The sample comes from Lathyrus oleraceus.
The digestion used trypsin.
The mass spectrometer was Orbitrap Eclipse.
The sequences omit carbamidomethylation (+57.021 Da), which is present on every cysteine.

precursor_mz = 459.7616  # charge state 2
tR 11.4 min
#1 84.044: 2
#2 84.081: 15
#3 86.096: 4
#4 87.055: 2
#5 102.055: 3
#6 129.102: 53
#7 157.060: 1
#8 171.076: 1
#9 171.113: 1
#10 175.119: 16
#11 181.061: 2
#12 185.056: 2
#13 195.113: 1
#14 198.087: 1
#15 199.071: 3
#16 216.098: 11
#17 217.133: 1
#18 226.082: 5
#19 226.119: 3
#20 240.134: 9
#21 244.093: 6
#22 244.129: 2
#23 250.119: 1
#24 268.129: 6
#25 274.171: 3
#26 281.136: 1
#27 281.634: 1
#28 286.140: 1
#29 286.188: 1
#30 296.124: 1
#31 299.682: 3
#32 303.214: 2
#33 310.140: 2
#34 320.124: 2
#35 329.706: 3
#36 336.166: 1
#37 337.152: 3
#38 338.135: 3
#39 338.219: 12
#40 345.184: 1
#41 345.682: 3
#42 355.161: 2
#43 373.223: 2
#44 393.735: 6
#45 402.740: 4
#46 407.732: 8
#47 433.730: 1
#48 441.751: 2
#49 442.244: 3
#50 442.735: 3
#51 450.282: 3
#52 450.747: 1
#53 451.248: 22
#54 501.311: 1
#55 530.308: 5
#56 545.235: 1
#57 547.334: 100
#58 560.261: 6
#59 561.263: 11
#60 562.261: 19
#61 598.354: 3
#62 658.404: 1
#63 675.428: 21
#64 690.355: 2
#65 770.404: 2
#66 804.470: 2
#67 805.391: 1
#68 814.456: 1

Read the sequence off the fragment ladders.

The 2+ precursor at m/z 459.7616 corresponds to a neutral mass of 917.509 Da.

Reading from the C-terminal end, the y series starts at water plus a proton (19.018):
y1 175.119: +156.101 = R
y2 303.214: +128.095 = K
y3 450.282: +147.068 = F
y4 547.334: +97.052 = P
y5 675.428: +128.094 = K
y6 804.470: +129.042 = E
The whole peptide (MH+) lies 114.05 above the last y ion, matching N

Calculated mass 917.508 Da; matched peptide NEKPFKR.

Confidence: firm
Peak assignments:
ion	m/z
immonium E-H2O	84.044
immonium K-NH3	84.081
a1+	87.055
immonium E	102.055
y1+	175.119
a2+	216.098
b2-H2O+	226.082
b4-H2O++	226.119
b2+	244.093
y4++	274.171
y2-NH3+	286.188
y2+	303.214
y5-NH3++	329.706
y5++	338.219
b3-NH3+	355.161
int(KPF)	373.223
y6-H2O++	393.735
y6++	402.740
y3+	450.282
precursor-NH3++	451.248
y4-NH3+	530.308
y4+	547.334
y5-NH3+	658.404
y5+	675.428
y6+	804.470